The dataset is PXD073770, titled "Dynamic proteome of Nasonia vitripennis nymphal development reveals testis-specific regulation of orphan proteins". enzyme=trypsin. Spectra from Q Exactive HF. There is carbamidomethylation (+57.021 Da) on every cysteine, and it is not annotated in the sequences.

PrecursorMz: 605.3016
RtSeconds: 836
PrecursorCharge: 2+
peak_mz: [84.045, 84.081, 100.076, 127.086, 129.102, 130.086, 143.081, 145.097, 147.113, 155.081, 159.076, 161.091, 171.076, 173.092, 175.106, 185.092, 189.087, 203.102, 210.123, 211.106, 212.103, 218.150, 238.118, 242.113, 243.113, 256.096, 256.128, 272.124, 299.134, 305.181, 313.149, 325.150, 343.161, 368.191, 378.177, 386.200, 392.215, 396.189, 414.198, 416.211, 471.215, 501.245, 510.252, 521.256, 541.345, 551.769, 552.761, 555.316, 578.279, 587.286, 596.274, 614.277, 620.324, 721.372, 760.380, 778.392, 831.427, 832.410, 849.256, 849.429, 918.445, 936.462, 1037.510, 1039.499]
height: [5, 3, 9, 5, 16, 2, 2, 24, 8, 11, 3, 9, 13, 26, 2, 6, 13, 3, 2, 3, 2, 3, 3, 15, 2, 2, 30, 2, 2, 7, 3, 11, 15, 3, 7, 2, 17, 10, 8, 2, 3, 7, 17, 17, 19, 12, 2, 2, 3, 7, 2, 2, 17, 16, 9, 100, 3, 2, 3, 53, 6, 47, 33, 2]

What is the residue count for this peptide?
Its length is 13 residues.

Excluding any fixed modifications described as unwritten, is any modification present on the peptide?
No modifications to list.

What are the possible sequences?
ATTSAGTVESSAK (very high, 99%)

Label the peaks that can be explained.
147.113: y1 +K, 218.150: y2 +A, 305.181: y3 +S, 392.215: y4 +S, 521.256: y5 +E, 620.324: y6 +V, 721.372: y7 +T, 778.392: y8 +G, 849.429: y9 +A, 936.462: y10 +S, 1037.510: y11 +T, 173.092: b2 +AT, 129.102: y1-H2O, 130.086: y1-NH3, 760.380: y8-H2O, 831.427: y9-H2O, 832.410: y9-NH3, 416.211: y9-H2O++, 918.445: y10-H2O, 510.252: y11-H2O++, 155.081: b2-H2O, 256.128: b3-H2O, 343.161: b4-H2O, 414.198: b5-H2O, 471.215: b6-H2O, 145.097: a2, 159.076: int. SA, 161.091: int. TS-CO, 171.076: int. TS-H2O, 175.106: int. TT-CO, 185.092: int. TT-H2O, 189.087: int. TS, 203.102: int. TT, 84.045: imm. E-H2O, 84.081: imm. K-NH3

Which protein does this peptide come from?
Titin (A0A7M7QQV0), residues 4786 to 4798; it is shared, with other genes numbering 8.

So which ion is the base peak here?
For m/z 778.392, the assignment is y8: the last 8 residues (GTVESSAK), charge 1+.

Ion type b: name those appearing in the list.
b2.